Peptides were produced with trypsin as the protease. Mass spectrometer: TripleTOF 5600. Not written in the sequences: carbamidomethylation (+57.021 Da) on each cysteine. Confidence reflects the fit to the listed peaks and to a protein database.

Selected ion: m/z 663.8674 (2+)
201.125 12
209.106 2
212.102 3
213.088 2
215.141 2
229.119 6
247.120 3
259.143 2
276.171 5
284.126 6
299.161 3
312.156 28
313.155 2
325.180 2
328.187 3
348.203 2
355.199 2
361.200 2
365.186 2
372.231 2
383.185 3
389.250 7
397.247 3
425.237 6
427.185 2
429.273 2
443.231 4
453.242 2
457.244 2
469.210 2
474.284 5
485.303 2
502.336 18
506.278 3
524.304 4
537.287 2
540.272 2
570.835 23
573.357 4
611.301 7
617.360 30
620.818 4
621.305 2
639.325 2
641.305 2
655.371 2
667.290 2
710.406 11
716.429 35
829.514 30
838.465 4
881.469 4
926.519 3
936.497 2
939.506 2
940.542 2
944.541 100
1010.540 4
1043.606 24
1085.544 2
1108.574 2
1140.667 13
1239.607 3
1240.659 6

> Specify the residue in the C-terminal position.
Arginine (R).

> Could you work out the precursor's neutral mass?
With 1.00728 as the proton mass, (m/z − 1.00728) × 2 = 1325.720 Da.

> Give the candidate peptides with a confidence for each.
#1 ADPVDLVDILTR, 99%

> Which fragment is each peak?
[(944.541, "y_8"), (716.429, "y_6"), (829.514, "y_7"), (617.360, "y_5"), (312.156, "int DPV"), (1043.606, "y_9"), (570.835, "y_10^2"), (502.336, "y_4"), (1140.667, "y_10"), (201.125, "int DL-CO"), (389.250, "y_3"), (611.301, "b_6"), (284.126, "b_3"), (229.119, "int DL"), (425.237, "int PVDL"), (276.171, "y_2"), (524.304, "int PVDLV"), (328.187, "int VDL"), (926.519, "y_8-H2O"), (259.143, "y_2-NH3"), (485.303, "y_4-NH3"), (365.186, "b_4-H2O"), (372.231, "y_3-NH3"), (213.088, "int DP"), (427.185, "int DPVD"), (215.141, "int LT")]